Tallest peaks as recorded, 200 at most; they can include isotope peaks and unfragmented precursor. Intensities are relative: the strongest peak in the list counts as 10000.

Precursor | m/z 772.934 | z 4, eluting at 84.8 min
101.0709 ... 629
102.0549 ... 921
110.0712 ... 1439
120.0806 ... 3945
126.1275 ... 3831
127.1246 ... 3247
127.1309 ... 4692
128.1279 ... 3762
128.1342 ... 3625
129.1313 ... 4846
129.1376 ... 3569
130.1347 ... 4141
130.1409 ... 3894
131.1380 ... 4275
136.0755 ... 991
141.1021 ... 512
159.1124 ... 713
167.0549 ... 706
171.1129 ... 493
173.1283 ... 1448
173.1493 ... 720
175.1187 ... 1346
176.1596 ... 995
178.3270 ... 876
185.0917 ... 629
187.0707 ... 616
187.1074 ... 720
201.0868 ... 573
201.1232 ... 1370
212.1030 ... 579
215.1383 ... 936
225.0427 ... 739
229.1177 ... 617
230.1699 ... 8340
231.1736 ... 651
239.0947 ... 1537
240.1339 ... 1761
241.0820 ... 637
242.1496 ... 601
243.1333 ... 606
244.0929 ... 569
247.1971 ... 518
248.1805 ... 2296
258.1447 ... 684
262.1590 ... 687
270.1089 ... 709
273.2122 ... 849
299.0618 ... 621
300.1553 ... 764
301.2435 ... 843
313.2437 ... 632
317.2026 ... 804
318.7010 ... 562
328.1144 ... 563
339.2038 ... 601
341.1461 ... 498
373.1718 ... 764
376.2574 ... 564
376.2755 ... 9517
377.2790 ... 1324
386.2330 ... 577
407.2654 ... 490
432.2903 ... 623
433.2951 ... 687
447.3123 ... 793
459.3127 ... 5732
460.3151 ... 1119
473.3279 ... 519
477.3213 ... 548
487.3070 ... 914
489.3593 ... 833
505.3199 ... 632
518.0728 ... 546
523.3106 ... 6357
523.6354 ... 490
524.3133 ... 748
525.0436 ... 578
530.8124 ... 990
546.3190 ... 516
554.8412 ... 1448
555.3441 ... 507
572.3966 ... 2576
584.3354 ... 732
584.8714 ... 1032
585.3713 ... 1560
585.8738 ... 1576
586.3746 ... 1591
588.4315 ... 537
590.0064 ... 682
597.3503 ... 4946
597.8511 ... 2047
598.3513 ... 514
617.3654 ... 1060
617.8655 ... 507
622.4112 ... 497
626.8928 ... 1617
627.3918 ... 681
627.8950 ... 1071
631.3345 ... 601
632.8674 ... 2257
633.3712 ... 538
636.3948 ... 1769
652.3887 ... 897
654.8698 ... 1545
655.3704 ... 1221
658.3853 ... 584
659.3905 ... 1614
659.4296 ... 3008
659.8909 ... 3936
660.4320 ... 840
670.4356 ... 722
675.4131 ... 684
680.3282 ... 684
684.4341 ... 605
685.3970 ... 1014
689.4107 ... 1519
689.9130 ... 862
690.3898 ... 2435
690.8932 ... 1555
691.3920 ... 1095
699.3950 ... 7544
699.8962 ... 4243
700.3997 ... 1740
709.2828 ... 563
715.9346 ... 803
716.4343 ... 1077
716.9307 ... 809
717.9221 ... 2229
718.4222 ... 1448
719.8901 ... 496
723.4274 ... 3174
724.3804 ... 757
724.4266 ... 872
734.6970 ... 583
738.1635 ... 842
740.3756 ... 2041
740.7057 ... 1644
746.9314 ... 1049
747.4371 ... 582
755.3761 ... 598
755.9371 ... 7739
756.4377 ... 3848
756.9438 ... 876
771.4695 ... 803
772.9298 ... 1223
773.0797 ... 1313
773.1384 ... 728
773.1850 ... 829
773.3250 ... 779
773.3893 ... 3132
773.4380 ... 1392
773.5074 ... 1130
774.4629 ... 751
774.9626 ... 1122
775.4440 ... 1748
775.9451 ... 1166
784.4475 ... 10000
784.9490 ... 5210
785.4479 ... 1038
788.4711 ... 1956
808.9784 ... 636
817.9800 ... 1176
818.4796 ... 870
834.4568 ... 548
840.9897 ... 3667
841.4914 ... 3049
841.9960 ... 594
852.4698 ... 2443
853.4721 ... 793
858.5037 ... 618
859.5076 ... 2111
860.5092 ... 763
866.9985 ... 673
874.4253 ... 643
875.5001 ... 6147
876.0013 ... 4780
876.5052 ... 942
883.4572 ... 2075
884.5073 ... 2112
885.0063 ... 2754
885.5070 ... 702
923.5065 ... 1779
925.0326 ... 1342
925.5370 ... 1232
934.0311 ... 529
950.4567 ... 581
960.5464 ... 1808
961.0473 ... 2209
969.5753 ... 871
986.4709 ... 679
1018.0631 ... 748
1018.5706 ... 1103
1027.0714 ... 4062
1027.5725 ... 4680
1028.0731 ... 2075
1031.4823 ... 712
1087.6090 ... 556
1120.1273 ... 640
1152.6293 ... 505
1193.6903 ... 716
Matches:
- (tmt)-LK(tmt)GYTSW(diox)AIGLSVADLAESIM(ox)K(tmt): 85%
Formula: C131[13C]12H233N28[15N]3O41S | Matched intensity: 66% | Backbone bonds with an ion: 14 of 21 | Protein: L-lactate dehydrogenase A chain (Ldha, P06151) | Position in protein: 244-265 | Species: Mus musculus | Measured neutral mass: 3087.707 Da | Stretches of unproven order: L1-S6, W7-A8, A14-D15
Marked peaks: 376.2755 y1 +K(tmt), 523.3106 y2 +M(ox), 262.1590 y2^2, 636.3948 y3 +I, 318.7010 y3^2, 723.4274 y4 +S, 852.4698 y5 +E, 923.5065 y6 +A, 554.8412 b6^2, 699.3950 b8^2 +W(diox)A, 755.9371 b9^2 +I, 784.4475 b10^2 +G, 840.9897 b11^2 +L, 884.5073 b12^2 +S, 934.0311 b13^2 +V, 1027.0714 b15^2 +AD, 459.3127 y2-CH4SO, 572.3966 y3-CH4SO, 659.4296 y4-CH4SO, 788.4711 y5-CH4SO, 834.4568 y5-H2O, 859.5076 y6-CH4SO, 1018.5706 y7-H2O, 654.8698 b7-H2O^2, 690.3898 b8-H2O^2, 746.9314 b9-H2O^2, 775.4440 b10-H2O^2, 875.5001 b12-H2O^2, 925.0326 b13-H2O^2, 960.5464 b14-H2O^2, 1018.0631 b15-H2O^2, 772.9298 parent^4, 159.1124 SV-CO internal, 171.1129 IG internal, 173.1283 LS-CO internal, 187.0707 AD internal, 187.1074 SV internal, 201.0868 AE internal, 201.1232 LS internal, 229.1177 DL internal, 240.1339 GLS-H2O internal, 242.1496 AIG internal, 258.1447 GLS internal, 300.1553 ADL internal, 373.1718 SVAD internal, 102.0549 imm. E, 136.0755 imm. Y, 230.1699 whole tag, 126.1275 reporter ion, 127.1246 reporter ion, 127.1309 reporter ion, 128.1279 reporter ion, 128.1342 reporter ion, 129.1313 reporter ion, 129.1376 reporter ion, 130.1347 reporter ion, 130.1409 reporter ion, 131.1380 reporter ion, 231.1736 whole tag+i, 377.2790 y1+i, 460.3151 y2-CH4SO+i, 524.3133 y2+i, 555.3441 b6^2+i, 655.3704 b7-H2O^2+i, 660.4320 y4-CH4SO+i, 690.8932 b8-H2O^2+i, 691.3920 b8-H2O^2+2i, 699.8962 b8^2+i, 700.3997 b8^2+2i, 724.4266 y4+i, 747.4371 b9-H2O^2+i, 756.4377 b9^2+i, 756.9438 b9^2+2i, 773.1850 parent^4+i, 773.4380 parent^4+2i, 775.9451 b10-H2O^2+i, 784.9490 b10^2+i, 785.4479 b10^2+2i, 841.4914 b11^2+i, 841.9960 b11^2+2i, 853.4721 y5+i, 860.5092 y6-CH4SO+i, 876.0013 b12-H2O^2+i, 876.5052 b12-H2O^2+2i, 885.0063 b12^2+i, 885.5070 b12^2+2i, 925.5370 b13-H2O^2+i, 961.0473 b14-H2O^2+i, 1027.5725 b15^2+i, 1028.0731 b15^2+2i

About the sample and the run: The sample under study is from Mus musculus. The sample: strain: C57BL/6J; material: quadriceps muscle; extract: TiO2 phosphopeptide enrichment (acetyl-lysine flow-through); sex: female; mixed groups: young, aged, aged + Corylin, pooled reference. The proteins had been digested by trypsin. Mass spectrometer used: Orbitrap Fusion Lumos.